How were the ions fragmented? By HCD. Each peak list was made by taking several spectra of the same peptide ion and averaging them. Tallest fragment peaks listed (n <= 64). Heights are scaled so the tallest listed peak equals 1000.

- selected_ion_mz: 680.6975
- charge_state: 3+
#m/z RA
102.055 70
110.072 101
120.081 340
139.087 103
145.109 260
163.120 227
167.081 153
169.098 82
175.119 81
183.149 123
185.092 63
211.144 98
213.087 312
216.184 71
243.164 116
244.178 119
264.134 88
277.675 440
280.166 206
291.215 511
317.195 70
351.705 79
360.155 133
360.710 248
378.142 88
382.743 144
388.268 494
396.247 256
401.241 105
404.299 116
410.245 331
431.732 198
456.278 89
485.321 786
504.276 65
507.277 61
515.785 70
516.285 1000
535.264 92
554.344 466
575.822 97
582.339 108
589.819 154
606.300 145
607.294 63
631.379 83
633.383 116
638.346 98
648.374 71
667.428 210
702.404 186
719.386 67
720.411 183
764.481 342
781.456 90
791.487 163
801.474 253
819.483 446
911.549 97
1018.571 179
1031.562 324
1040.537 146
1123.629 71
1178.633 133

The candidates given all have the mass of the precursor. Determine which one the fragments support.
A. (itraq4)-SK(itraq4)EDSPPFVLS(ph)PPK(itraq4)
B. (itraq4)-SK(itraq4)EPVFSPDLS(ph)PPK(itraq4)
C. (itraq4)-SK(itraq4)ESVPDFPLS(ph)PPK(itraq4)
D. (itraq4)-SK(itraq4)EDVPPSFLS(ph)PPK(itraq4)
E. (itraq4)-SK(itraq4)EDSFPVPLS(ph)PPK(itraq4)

C = (itraq4)-SK(itraq4)ESVPDFPLS(ph)PPK(itraq4).

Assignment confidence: 0.99
Marked peaks: 291.22 = y(1)+, 388.27 = y(2)+, 485.32 = y(3)+, 243.16 = y(3)++, 431.73 = y(6)++, 633.38 = b(3)+, 317.20 = b(3)++, 720.41 = b(4)+, 360.71 = b(4)++, 819.48 = b(5)+, 410.25 = b(5)++, 1031.56 = b(7)+, 516.29 = b(7)++, 1178.63 = b(8)+, 589.82 = b(8)++, 638.35 = b(9)++, 554.34 = y(4)-H3PO4+, 277.68 = y(4)-H3PO4++, 667.43 = y(5)-H3PO4+, 764.48 = y(6)-H3PO4+, 382.74 = y(6)-H3PO4++, 911.55 = y(7)-H3PO4+, 456.28 = y(7)-H3PO4++, 1123.63 = y(9)-H3PO4+, 702.40 = b(4)-H2O+, 351.71 = b(4)-H2O++, 801.47 = b(5)-H2O+, 401.24 = b(5)-H2O++, 507.28 = b(7)-H2O++, 791.49 = a(5)+, 183.15 = PL-CO internal, 185.09 = PD-CO internal, 211.14 = PL internal, 213.09 = PD internal, 360.16 = PDF internal, 378.14 = PLS(ph) internal, 102.06 = imm(E), 120.08 = imm(F), 145.11 = whole tag